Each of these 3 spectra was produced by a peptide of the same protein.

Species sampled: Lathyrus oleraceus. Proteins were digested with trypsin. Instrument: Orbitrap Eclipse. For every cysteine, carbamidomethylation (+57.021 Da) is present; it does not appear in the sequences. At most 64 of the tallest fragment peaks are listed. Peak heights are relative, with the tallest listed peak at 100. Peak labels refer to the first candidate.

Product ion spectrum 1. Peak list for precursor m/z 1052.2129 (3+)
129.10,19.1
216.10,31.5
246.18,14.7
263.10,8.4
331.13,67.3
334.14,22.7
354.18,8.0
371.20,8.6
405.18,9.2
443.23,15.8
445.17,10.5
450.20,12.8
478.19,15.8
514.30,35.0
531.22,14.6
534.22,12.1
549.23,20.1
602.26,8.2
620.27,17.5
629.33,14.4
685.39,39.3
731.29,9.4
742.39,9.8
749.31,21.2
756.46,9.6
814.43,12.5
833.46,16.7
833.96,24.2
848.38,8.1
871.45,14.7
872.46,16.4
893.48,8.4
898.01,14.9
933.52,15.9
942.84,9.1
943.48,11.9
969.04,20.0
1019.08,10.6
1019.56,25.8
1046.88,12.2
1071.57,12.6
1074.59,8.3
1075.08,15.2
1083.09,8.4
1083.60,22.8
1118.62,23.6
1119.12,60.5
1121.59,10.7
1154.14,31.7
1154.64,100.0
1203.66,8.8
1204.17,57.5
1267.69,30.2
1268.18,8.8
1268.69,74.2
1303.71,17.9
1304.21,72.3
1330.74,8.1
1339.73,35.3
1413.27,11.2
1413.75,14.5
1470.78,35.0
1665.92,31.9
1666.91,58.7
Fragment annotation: 246.18 y2; 685.39 y7; 814.43 y8; 943.48 y9; 1071.57 y10; 1267.69 y12; 1665.92 y16; 833.46 y16++; 1019.08 y20++; 1083.09 y21++; 1118.62 y22++; 1154.14 y23++; 1203.66 y24++; 1268.18 y25++; 1303.71 y26++; 216.10 b2; 331.13 b3; 478.19 b4; 549.23 b5; 620.27 b6; 749.31 b7; 848.38 b8; 129.10 y1-H2O; 1074.59 y21-NH3++; 531.22 b5-H2O; 602.26 b6-H2O; 731.29 b7-H2O; 450.20 a4; 334.14 internal DFA; 371.20 internal AAEV; 405.18 internal DFAA; 833.96 y16++ isotope; 1075.08 y21-NH3++ isotope; 1119.12 y22++ isotope; 1666.91 y16 isotope
Best candidate: SQDFAAEVAAQTAAKPVTTPVKEEPAAAEVK
Est. probability: 99%

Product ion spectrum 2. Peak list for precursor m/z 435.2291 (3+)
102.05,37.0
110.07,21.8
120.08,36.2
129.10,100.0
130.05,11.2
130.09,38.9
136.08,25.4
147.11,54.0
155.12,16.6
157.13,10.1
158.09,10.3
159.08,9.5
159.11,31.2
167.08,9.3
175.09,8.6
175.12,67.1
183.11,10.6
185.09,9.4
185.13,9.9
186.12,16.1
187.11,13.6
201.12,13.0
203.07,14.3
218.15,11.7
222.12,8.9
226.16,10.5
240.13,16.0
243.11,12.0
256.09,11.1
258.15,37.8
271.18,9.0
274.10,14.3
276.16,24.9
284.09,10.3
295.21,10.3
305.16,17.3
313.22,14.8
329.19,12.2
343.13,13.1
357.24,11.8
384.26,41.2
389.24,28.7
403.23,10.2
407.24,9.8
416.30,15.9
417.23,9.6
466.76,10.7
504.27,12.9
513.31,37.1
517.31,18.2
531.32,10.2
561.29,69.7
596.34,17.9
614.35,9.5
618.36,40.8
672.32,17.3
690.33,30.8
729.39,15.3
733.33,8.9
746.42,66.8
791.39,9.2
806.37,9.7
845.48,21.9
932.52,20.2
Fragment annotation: 147.11 y1; 276.16 y2; 389.24 y3; 504.27 y4; 561.29 y5; 690.33 y6; 791.39 y7; 313.22 b3; 384.26 b4; 513.31 b5; 614.35 b6; 129.10 y1-H2O; 130.09 y1-NH3; 258.15 y2-H2O; 672.32 y6-H2O; 183.11 b2-NH3; 295.21 b3-H2O; 596.34 b6-H2O; 102.05 E immonium
Best candidate: KALAETEGDLEK
Est. probability: 99%

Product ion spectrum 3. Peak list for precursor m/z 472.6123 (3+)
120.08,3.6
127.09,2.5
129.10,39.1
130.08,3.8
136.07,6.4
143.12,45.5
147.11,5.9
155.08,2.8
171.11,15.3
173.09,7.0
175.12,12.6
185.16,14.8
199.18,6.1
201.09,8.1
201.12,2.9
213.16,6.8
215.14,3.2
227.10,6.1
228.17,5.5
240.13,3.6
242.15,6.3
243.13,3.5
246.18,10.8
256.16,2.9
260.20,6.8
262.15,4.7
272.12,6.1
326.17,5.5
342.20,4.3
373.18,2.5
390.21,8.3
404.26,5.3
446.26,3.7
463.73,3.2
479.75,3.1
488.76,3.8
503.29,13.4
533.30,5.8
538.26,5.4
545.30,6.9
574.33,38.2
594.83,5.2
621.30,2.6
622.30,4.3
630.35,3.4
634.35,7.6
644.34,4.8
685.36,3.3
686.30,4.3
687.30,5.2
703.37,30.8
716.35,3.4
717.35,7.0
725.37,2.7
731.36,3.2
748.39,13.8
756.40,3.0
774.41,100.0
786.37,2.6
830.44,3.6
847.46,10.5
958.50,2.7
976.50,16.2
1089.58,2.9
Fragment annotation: 175.12 y1; 404.26 y3; 533.30 y4; 634.35 y5; 748.39 y6; 847.46 y7; 976.50 y8; 488.76 y8++; 1089.58 y9; 545.30 y9++; 594.83 y10++; 228.17 b2; 731.36 y6-NH3; 830.44 y7-NH3; 958.50 y8-H2O; 479.75 y8-H2O++
Best candidate: VKVIEVNTETKR
Est. probability: 99%
Further peaks fit a co-eluting peptide: AVAEALQSR (2+), giving 171.11 b2; 242.15 b3; 262.15 y2; 390.21 y3; 503.29 y4; 574.33 y5; 703.37 y6; 774.41 y7

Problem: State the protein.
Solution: Elongation factor Ts, mitochondrial (EFTS, A0A9D4YQ80, Pisum sativum).

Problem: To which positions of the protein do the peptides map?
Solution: VKVIEVNTETKR (197-208), SQDFAAEVAAQTAAKPVTTPVKEEPAAAEVK (799-829), KALAETEGDLEK (861-872).

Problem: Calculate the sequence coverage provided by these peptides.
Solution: Of the 1044 residues in the protein, the peptides cover 55, or 5%.